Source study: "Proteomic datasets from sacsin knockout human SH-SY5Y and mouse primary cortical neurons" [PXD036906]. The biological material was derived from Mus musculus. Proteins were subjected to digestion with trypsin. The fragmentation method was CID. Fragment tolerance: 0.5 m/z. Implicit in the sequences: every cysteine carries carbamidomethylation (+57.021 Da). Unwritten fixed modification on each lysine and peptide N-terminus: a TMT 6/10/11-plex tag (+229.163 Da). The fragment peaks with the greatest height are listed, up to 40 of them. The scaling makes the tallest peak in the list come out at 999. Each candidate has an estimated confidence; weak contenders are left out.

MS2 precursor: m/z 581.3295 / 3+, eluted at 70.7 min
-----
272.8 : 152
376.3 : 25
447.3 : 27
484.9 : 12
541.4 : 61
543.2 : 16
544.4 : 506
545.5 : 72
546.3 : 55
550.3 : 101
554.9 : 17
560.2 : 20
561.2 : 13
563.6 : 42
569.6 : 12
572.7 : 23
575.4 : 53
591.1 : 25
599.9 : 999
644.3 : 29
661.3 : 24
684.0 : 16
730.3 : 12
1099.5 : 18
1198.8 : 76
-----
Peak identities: y_1 +K (376.3) | y_2 +A (447.3) | y_3 +P (544.4) | y_3++ (272.8) | b_4 (644.3) | b_8 (1099.5) | b_9++ +V (599.9) | b_9-H2O++ (591.1) | b_8++ or y_8++ (550.3) | prec-H2O+++ (575.4)
Ranked matches: {"ELTAPDENVPAK": "90%"}
PTMs: only the fixed ones; Formula: C71[13C]8H130N16[15N]2O25; Calculated monoisotopic mass: 1740.9664 Da; Mass error: +0.2 ppm; Bonds covered: 5 of 11; Source protein: DNA topoisomerase 1 (Top1, Q04750); Location: 606-617; Species: Mus musculus; Order taken from the database: E1-A4, P5-N8